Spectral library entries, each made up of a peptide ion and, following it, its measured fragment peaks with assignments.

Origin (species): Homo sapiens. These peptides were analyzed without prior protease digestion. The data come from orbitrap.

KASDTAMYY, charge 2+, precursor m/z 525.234
120.0812 6
123.0445 3
129.1026 13
136.0761 100 Y immonium
147.0444 2
165.0551 22
182.0817 26 y1
183.1133 2 b2-NH3
216.0985 2
244.0935 2
267.1173 3
345.1455 7 y2
357.1411 4
375.1511 6 internal ASDT
402.1980 4 b4
428.1786 2
429.2720 2
446.1895 3
485.2369 2 b5-H2O
503.2484 2 b5
506.1926 3
539.3213 3
546.2911 4 a6
556.2745 6 b6-H2O
574.2847 14 b6
609.3370 2
629.3272 7
677.3286 4 a7
687.3143 5 b7-H2O
705.3255 12 b7
708.4099 5
727.3756 3
745.3862 2
807.4762 4
884.4626 7
892.4532 5
901.4869 21
989.5065 4
1031.5327 4
1048.5525 16
Match probability: 99%